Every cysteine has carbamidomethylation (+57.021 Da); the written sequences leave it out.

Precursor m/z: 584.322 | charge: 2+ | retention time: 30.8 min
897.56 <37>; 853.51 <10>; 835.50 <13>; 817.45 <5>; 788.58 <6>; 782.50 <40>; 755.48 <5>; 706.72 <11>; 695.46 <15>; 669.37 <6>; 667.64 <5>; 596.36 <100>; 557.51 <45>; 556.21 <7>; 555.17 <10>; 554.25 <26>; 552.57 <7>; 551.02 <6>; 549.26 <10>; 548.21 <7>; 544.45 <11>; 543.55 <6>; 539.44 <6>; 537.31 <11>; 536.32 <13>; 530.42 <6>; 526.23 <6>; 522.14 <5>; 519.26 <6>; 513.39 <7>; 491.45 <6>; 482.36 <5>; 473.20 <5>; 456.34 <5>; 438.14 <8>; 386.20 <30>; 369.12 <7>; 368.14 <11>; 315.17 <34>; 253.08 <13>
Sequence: (fo)-NKDSVPLAPAK [fairly high]
Modifications: formylation on the N-terminus; Share of listed intensity explained: 64%; Cleavages seen: 7 of 10; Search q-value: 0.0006; Observed mass: 1166.629 Da; Order taken from the database: L7-A8, P9-K11
Fragment matches: y3 = 315.17, y6 = 596.36, y7 = 695.46, y8 = 782.50, y9 = 897.56, y10²⁺ = 513.39, b4 = 473.20, b6 = 669.37, b8 = 853.51, y5-NH3 = 482.36, b2-H2O = 253.08, b3-H2O = 368.14, b4-NH3 = 456.34, b5-H2O = 554.25, b8-H2O = 835.50, b3 or y4 = 386.20, b5-H2O 13C = 555.17

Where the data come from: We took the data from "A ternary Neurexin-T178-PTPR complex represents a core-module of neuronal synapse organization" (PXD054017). Species listed for the study: Mus musculus and Rattus norvegicus. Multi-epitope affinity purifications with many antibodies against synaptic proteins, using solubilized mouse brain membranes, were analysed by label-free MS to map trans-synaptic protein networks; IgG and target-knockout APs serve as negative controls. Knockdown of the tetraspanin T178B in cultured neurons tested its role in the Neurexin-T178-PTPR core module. Recorded for this sample: material: brain membrane fraction; treatment: affinity purification with anti-RTN4R; method: Orbitrap Elite, CID top10. The proteins had been digested by trypsin. Fragment m/z values are accurate only to about 0.5.